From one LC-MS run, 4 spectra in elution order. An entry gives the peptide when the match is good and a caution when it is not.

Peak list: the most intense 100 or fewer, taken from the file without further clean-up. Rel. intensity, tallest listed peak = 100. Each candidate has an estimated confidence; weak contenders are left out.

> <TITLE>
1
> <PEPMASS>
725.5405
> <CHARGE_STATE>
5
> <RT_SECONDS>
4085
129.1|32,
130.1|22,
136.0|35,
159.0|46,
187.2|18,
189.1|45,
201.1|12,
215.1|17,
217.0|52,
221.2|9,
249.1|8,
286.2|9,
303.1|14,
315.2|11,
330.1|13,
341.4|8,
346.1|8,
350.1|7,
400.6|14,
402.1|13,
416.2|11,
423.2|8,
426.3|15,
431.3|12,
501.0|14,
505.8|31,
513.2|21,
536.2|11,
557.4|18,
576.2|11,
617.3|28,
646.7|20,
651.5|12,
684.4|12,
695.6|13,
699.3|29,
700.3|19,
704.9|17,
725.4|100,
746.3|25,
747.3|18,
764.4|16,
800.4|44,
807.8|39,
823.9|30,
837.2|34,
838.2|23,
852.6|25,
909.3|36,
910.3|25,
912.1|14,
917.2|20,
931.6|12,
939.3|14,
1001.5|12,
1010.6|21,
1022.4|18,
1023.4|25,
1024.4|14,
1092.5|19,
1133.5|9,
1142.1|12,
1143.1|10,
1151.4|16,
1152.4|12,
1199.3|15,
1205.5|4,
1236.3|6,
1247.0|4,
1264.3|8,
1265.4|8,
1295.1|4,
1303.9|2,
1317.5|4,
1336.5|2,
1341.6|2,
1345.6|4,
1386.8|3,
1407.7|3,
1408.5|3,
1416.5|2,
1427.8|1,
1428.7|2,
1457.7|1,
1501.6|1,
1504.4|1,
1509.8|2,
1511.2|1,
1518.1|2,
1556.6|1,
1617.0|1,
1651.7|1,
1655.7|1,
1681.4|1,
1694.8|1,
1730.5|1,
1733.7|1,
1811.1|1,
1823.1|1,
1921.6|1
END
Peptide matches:
1. SEITDEEYKEFYKHIAHDFNDPLTWSHNR with an M+2 precursor, 90%
Monoisotopic mass: 3620.6597 Da
Bonds covered: 12 of 28
Measured neutral mass: 3622.666 Da (M+2 peak)
Ions assigned:
426.3 → y3
513.2 → y4
699.3 → y5
350.1 → y5++
800.4 → y6
400.6 → y6++
1010.6 → y8
505.8 → y8++
1386.8 → y11
1501.6 → y12
912.1 → y15++
1264.3 → y20++
217.0 → b2
330.1 → b3
431.3 → b4
746.3 → b18+++
189.1 → a2
939.3 → a8
136.0 → immonium Y
159.0 → immonium W

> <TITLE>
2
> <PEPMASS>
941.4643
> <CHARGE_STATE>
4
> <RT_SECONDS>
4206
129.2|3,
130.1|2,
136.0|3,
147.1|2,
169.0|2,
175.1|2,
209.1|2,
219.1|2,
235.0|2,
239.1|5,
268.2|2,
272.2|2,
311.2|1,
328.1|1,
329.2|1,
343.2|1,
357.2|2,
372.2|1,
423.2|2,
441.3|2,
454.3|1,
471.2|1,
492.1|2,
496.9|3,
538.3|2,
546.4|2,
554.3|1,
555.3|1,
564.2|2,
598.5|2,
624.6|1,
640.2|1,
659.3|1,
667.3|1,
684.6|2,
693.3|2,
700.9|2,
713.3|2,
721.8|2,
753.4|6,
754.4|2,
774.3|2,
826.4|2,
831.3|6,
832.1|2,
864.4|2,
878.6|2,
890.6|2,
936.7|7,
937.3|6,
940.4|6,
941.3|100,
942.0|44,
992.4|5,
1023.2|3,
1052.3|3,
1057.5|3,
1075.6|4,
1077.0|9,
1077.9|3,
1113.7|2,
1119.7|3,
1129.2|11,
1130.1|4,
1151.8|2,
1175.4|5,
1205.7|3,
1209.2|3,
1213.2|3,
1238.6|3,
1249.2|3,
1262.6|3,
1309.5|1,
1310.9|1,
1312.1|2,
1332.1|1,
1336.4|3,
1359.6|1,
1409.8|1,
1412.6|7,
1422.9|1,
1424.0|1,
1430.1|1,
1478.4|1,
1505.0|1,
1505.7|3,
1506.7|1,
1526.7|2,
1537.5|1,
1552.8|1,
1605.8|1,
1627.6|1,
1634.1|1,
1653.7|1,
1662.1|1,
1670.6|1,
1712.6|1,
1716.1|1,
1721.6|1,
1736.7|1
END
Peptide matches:
1. HTAIDGGTFQNEITDRNVMGVPAVFVNGKEFGQGR with an M+1 precursor, 30%
2. HTAIDGGTFQNEITDRN[Deamidated]VMGVPAVFVNGKEFGQGR, 20%
3. HTAIDGGTFQN[Deamidated]EITDRNVMGVPAVFVNGKEFGQGR, 10%
Measured neutral mass: 3761.828 Da (M+1 peak)
Ions assigned (best match):
175.1 → y1
209.1 → y4++
564.2 → y5
693.3 → y6
878.6 → y8
992.4 → y9
496.9 → y9++
1238.6 → y11
1505.7 → y14
598.5 → y17+++
1310.9 → y24++
1075.6 → y30+++
1670.6 → y31++
1151.8 → y32+++
1175.4 → y33+++
1209.2 → y34+++
239.1 → b2
423.2 → b4
538.3 → b5
624.6 → b17+++
1129.2 → b21++
1213.2 → b23++
1262.6 → b24++
1336.4 → b25++
343.2 → y3-NH3
1422.9 → y26-H2O++
1506.7 → y14 iso1

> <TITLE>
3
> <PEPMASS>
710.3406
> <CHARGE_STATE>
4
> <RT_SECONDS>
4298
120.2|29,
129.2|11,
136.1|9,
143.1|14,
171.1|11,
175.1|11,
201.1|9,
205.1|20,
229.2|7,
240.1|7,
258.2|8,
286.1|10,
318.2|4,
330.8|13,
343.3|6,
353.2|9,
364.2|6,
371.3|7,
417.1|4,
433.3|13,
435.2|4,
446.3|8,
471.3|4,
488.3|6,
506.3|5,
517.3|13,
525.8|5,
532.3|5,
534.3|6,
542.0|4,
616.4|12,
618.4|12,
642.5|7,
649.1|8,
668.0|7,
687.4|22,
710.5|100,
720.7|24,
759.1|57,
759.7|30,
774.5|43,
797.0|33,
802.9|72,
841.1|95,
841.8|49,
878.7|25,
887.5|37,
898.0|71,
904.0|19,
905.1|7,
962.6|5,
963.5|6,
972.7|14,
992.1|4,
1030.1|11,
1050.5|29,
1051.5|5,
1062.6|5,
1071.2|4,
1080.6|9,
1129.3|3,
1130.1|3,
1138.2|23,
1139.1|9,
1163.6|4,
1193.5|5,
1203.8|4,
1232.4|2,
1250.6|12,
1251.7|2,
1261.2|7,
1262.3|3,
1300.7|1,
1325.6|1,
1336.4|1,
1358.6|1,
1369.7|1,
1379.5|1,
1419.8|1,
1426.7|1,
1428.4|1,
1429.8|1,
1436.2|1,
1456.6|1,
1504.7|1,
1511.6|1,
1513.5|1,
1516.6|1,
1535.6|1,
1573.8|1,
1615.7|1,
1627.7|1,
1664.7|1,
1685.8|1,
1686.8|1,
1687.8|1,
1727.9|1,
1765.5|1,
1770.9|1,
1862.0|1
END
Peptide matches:
1. FGIDMN[Deamidated]TDHTLEEVGKQFDVTRER, 90%
2. FGIDMNTDHTLEEVGKQFDVTRER with an M+1 precursor, 5%
Monoisotopic mass: 2837.3290 Da
Bonds covered: 15 of 23
Measured neutral mass: 2837.333 Da
Ions assigned (best match):
175.1 → y1
330.8 → y5++
1050.5 → y8
618.4 → y10++
668.0 → y11++
797.0 → y13++
904.0 → y15++
972.7 → y16++
649.1 → y16+++
1030.1 → y17++
687.4 → y17+++
1080.6 → y18++
720.7 → y18+++
1138.2 → y19++
759.1 → y19+++
1203.8 → y20++
1261.2 → y21++
841.1 → y21+++
878.7 → y22+++
898.0 → y23+++
205.1 → b2
318.2 → b3
433.3 → b4
1504.7 → b13
286.1 → y2-H2O
642.5 → y5-H2O
963.5 → y16-H2O++
1129.3 → y19-H2O++
120.2 → immonium F
1051.5 → y8 iso1

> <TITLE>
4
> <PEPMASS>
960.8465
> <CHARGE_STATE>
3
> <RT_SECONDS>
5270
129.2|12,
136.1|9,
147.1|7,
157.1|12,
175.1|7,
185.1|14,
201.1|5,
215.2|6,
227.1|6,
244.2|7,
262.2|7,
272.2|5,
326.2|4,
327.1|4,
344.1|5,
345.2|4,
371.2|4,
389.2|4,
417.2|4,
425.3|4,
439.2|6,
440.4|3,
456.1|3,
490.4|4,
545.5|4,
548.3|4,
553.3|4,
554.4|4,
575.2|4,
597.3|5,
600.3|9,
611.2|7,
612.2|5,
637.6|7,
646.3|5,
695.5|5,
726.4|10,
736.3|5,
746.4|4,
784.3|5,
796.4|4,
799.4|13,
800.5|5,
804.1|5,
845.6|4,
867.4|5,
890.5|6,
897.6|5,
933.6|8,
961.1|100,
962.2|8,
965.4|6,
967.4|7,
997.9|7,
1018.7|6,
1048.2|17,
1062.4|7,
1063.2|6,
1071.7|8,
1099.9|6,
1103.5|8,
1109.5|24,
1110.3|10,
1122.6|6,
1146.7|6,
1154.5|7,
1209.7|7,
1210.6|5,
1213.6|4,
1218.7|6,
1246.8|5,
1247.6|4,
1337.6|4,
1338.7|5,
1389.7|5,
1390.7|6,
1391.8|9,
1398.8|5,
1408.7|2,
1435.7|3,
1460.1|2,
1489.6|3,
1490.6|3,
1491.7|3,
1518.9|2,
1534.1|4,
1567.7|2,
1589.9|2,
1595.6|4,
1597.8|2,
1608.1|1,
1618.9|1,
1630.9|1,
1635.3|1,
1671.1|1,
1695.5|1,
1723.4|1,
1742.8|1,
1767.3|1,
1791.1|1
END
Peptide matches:
1. ILDDLRHLESVVTN[Deamidated]KISEIEADLEK, 80%
2. ILDDLRHLESVVTNKISEIEADLEK with an M+1 precursor, 10%
Either deamidation, or the instrument picked a heavier isotope.
Measured neutral mass: 2879.518 Da
Ions assigned (best match):
147.1 → y1
389.2 → y3
575.2 → y5
1146.7 → y10
1389.7 → y12
695.5 → y12++
1490.6 → y13
1589.9 → y14
227.1 → b2
726.4 → b6
646.3 → b11++
1390.7 → b12
804.1 → b14++
1246.8 → b22++
129.2 → y1-H2O
371.2 → y3-H2O
1671.1 → y15-H2O
439.2 → b4-H2O

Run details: Digestion enzyme: trypsin. Precursors were fragmented using HCD; instrument: Orbitrap Fusion. Fragments were measured at unit resolution, so match them within 0.5 m/z.